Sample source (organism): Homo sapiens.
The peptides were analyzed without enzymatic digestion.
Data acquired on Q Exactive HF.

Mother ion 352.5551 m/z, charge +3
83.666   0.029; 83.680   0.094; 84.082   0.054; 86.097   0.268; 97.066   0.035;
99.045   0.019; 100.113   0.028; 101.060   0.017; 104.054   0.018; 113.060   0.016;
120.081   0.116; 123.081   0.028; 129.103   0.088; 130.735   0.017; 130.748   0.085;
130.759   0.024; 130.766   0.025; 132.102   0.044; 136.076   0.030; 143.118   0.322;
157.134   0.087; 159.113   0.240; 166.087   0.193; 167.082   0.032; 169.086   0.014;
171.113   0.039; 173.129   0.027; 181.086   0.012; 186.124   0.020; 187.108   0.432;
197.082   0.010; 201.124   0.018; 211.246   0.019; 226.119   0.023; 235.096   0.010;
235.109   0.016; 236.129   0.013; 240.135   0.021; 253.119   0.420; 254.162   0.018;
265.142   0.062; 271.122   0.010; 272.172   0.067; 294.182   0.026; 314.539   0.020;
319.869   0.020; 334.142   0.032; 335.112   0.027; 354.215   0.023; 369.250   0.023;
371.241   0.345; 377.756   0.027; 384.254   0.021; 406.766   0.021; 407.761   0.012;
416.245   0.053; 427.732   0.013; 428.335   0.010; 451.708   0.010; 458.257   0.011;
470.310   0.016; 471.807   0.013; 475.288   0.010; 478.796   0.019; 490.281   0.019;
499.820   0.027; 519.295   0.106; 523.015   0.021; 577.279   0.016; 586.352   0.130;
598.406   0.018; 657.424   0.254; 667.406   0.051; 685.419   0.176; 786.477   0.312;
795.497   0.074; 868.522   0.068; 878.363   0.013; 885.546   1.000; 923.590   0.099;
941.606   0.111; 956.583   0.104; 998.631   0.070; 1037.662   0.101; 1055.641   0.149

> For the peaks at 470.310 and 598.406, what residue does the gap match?
The residue matching the gap of 128.096 is lysine (K), residue mass 128.095.

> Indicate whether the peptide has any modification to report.
Modifications to report: none.

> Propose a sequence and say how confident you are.
GLMRKVPRV [very strong, 99%]

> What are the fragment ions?
84.082,imm K-NH3
86.097,imm L/I
104.054,imm M
143.118,a2
171.113,b2
186.124,y3^2+
354.215,y3-NH3
371.241,y3
377.756,y6^2+
416.245,internal-MRK
458.257,b4
470.310,y4
499.820,y8^2+
586.352,b5
598.406,y5
657.424,a6
667.406,b6-H2O
685.419,b6
868.522,y7-NH3
885.546,y7
998.631,y8

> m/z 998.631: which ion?
The signal at m/z 998.631 corresponds to y8, namely the last 8 residues (LMRKVPRV), charge 1+.